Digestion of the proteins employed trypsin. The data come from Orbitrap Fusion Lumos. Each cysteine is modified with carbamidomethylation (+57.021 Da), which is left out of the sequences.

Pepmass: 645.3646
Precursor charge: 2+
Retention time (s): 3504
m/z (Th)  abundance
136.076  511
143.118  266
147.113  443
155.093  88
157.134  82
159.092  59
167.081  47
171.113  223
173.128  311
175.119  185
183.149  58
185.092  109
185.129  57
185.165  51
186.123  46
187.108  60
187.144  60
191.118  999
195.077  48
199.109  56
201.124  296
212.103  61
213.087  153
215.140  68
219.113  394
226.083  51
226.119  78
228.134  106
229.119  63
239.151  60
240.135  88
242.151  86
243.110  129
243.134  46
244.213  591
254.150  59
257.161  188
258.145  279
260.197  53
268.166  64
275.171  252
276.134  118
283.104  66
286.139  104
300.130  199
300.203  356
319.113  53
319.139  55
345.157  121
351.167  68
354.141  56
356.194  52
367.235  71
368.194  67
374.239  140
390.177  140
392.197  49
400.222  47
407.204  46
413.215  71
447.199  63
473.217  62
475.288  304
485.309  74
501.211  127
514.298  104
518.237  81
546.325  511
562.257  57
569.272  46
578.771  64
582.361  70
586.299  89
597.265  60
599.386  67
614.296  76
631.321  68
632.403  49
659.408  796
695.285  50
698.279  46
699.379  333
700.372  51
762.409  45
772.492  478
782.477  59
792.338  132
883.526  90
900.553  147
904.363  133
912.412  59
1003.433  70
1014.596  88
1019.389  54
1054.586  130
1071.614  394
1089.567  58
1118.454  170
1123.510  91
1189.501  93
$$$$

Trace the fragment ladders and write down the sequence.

Precursor m/z = 645.3646, charge = 2+, neutral mass = 1288.715 Da.

y series | from C-terminus | start H2O + H+ (19.018):
y1 147.113: +128.095 = K
y2 275.171: +128.058 = Q
y3 374.239: +99.068 = V
y4 475.288: +101.049 = T
y5 546.325: +71.037 = A
y6 659.408: +113.083 = L/I
y7 772.492: +113.084 = L/I
y8 900.553: +128.061 = Q
y9 1014.596: +114.043 = N
y10 1071.614: +57.018 = G
Beyond the last y ion, up to the whole peptide (MH+): 218.11 = perhaps A + F (order unknown)

b series, read from the N-terminus, beginning at a proton (1.007):
b2 219.113: +218.106 = perhaps A + F (order unknown)
b3 276.134: +57.021 = G
b4 390.177: +114.043 = N
b5 518.237: +128.060 = Q
b6 631.321: +113.084 = L/I

Reading, N- to C-terminus: (218.106 Da)GNQLLATVQK (unresolved stretches are given as masses). I and L are not distinguished.

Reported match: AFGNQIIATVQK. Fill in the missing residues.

AF weighs 218.106, for the gap of 218.106.
Peptide mass: 1288.714 Da (calculated).

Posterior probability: 99%
Ions assigned: 147.113 = y1, 275.171 = y2, 374.239 = y3, 475.288 = y4, 546.325 = y5, 659.408 = y6, 772.492 = y7, 900.553 = y8, 1014.596 = y9, 1071.614 = y10, 219.113 = b2, 276.134 = b3, 390.177 = b4, 518.237 = b5, 631.321 = b6, 257.161 = y2-H2O, 258.145 = y2-NH3, 883.526 = y8-NH3, 1054.586 = y10-NH3, 501.211 = b5-NH3, 614.296 = b6-NH3, 191.118 = a2, 157.134 = int(IA-CO), 173.128 = int(TV-CO), 185.129 = int(IA), 201.124 = int(TV), 228.134 = int(VQ), 242.151 = int(QI), 243.110 = int(NQ), 300.130 = int(GNQ), 319.139 = int(FGN), 356.194 = int(NQI), 400.222 = int(ATVQ), 413.215 = int(GNQI), 447.199 = int(FGNQ)